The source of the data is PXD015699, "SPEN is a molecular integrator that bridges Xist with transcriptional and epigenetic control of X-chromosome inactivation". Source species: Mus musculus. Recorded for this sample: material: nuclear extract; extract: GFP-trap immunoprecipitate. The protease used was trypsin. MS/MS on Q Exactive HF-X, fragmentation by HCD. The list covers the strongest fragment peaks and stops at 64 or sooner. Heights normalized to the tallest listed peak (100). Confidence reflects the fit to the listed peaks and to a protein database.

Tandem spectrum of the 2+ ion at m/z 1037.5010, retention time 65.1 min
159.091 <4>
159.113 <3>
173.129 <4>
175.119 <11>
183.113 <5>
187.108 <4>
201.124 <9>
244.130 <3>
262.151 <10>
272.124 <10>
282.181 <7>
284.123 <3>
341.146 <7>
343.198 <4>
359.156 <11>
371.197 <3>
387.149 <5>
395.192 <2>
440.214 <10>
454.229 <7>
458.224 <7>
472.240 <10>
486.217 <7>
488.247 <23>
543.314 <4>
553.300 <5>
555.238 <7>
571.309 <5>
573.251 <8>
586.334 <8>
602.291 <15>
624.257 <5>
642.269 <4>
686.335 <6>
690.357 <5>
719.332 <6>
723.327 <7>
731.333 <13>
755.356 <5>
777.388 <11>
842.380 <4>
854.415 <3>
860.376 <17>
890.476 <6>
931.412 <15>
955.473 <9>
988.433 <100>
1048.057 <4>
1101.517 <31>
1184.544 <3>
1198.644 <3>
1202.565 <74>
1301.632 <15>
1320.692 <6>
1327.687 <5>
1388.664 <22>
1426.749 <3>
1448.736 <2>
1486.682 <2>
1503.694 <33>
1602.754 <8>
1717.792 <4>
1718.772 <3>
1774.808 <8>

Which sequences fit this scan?
ISVGDVDSVTIGAEENPESR (secure, 99%)

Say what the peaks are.
int SV-CO	159.113
a2	173.129
y1	175.119
b2-H2O	183.113
int SV	187.108
b2	201.124
int SVG	244.130
y2	262.151
int VGD	272.124
b3-H2O	282.181
int ENP	341.146
int TIGA	343.198
int SVGD	359.156
int GDVD	387.149
b5-H2O	454.229
b5	472.240
y4	488.247
a6	543.314
b6-H2O	553.300
b6	571.309
y5	602.291
b7	686.335
y6	731.333
b8-H2O	755.356
y7	860.376
y8	931.412
b10-H2O	955.473
y9	988.433
y10	1101.517
y11-H2O	1184.544
y11	1202.565
y12	1301.632
y13	1388.664
y14	1503.694
y15	1602.754
y16	1717.792
y17	1774.808

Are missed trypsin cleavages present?
None were missed.